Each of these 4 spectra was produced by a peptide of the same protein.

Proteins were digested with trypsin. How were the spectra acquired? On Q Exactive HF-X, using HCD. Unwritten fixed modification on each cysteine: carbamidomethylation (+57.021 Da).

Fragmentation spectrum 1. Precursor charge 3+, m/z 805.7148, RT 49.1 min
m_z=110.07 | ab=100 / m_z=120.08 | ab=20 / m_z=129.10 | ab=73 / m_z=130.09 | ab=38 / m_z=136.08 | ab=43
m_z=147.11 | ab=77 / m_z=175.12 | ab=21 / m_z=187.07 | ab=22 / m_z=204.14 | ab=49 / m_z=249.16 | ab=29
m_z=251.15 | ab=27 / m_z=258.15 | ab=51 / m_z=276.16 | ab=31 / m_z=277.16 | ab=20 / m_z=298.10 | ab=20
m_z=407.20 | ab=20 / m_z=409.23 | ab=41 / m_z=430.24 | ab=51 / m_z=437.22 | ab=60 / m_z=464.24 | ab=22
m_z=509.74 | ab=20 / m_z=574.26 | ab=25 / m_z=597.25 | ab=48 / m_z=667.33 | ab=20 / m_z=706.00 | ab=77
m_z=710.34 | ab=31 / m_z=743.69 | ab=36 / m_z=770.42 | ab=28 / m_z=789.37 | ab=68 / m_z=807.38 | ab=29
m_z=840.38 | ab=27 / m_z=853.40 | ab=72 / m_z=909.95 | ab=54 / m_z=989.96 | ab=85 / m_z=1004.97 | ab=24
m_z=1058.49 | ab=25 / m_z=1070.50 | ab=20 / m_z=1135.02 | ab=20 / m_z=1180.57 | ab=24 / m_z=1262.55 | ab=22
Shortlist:
#1 GELHCIGATTLDEYREYMEK, very strong
Peak annotations: immonium H (110.07), y16++ (989.96), y1 (147.11), y17+++ (706.00), y1-H2O (129.10), y14++ (853.40), y12++ (789.37), b4 (437.22), y15++ (909.95), y2-H2O (258.15), b5 (597.25), immonium Y (136.08), a4 (409.23), y1-NH3 (130.09), y18+++ (743.69), b6 (710.34), y2 (276.16), internal LH (251.15), y8++ (574.26), y17++ (1058.49), b17++ (1004.97), y9 (1262.55), b2 (187.07), y7++ (509.74), b19++ (1135.02), b18++ (1070.50), y3 (407.20), internal HC (298.10)

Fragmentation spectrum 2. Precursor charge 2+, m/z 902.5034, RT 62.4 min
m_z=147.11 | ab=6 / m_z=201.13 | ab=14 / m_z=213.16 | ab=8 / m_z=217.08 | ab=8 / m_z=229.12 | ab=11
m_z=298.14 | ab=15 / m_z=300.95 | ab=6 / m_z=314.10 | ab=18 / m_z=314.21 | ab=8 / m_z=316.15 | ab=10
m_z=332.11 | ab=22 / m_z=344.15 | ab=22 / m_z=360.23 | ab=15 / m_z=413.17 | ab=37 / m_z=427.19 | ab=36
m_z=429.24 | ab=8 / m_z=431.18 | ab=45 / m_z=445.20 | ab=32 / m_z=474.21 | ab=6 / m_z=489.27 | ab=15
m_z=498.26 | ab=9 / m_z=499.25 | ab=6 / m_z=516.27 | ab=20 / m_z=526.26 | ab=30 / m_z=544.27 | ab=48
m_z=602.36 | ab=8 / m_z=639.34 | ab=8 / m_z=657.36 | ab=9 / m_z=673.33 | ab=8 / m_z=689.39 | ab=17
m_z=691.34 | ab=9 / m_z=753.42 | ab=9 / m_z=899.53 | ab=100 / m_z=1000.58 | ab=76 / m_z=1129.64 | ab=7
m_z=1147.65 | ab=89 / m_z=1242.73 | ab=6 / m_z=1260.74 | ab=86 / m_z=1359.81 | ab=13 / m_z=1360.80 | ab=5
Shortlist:
#1 IDDTVLFTPLSLENVK, very strong
Peak annotations: y8 (899.53), y10 (1147.65), y11 (1260.74), y9 (1000.58), b5 (544.27), internal DDTV (431.18), b4-H2O (427.19), b4 (445.20), b5-H2O (526.26), internal DDT (332.11), b3 (344.15), a5 (516.27), internal DDT-H2O (314.10), y6 (689.39), y3 (360.23), y4 (489.27), a2 (201.13), y12 (1359.81), b2 (229.12), a3 (316.15), b6 (657.36), internal VL (213.16), y5 (602.36), internal TVL (314.21), internal DT (217.08), internal DTVL (429.24), b6-H2O (639.34), y10-H2O (1129.64), y11-H2O (1242.73), y1 (147.11)

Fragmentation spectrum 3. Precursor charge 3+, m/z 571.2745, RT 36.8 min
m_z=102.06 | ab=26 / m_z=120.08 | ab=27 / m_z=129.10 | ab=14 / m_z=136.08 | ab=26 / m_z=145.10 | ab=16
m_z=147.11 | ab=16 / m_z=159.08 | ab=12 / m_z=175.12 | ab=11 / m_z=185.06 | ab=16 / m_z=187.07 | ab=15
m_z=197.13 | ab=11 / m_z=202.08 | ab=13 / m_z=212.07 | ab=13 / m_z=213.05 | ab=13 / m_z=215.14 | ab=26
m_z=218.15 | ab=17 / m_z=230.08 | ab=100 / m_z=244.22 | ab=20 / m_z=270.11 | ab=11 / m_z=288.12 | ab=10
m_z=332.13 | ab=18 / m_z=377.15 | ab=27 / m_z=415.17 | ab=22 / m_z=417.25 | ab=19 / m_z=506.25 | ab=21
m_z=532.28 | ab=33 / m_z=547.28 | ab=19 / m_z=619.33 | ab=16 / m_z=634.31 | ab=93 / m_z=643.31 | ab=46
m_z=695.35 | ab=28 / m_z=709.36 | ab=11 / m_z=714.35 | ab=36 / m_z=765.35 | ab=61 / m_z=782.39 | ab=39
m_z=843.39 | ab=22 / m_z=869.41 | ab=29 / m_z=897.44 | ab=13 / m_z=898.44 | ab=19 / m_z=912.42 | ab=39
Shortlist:
#1 RELEDAESSYDLER, very strong
Peak annotations: y6-NH3 (765.35), b5 (643.31), b8-H2O (912.42), b6 (714.35), y4 (532.28), y7 (869.41), y5 (695.35), immonium Y (136.08), immonium E (102.06), b7 (843.39), y3 (417.25), y1 (175.12), internal AES-H2O (270.11), internal AES (288.12)

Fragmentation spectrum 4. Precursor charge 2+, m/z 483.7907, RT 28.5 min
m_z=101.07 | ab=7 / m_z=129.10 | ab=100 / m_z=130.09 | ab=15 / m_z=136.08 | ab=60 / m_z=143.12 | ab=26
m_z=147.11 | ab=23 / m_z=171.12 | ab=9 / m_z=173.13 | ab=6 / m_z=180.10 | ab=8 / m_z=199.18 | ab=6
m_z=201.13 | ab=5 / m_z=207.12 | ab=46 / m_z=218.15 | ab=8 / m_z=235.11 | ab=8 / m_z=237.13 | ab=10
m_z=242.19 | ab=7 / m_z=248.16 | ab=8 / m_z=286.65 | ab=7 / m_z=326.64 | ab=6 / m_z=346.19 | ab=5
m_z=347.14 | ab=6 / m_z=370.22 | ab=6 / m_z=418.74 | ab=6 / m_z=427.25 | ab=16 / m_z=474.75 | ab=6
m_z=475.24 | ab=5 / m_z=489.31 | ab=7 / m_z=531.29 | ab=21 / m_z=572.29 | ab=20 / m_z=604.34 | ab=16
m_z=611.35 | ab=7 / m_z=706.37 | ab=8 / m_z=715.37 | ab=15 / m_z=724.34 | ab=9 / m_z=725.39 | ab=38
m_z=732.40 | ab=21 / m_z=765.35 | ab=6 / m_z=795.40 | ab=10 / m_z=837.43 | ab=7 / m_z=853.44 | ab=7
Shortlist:
#1 LKNYSLTK, very strong
Peak annotations: y1-H2O (129.10), immonium Y (136.08), y6 (725.39), y1 (147.11), y7++ (427.25), y1-NH3 (130.09), y2 (248.16), b2 (242.19), y5 (611.35), y7-NH3++ (418.74)

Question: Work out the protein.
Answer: Chaperone protein ClpB (clpB, A0A5F0MCG8, Carnobacterium divergens).

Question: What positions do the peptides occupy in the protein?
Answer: LKNYSLTK (119-126), GELHCIGATTLDEYREYMEK (308-327), RELEDAESSYDLER (486-499), IDDTVLFTPLSLENVK (765-780).

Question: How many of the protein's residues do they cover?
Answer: Covered residues: 58/877 (7%).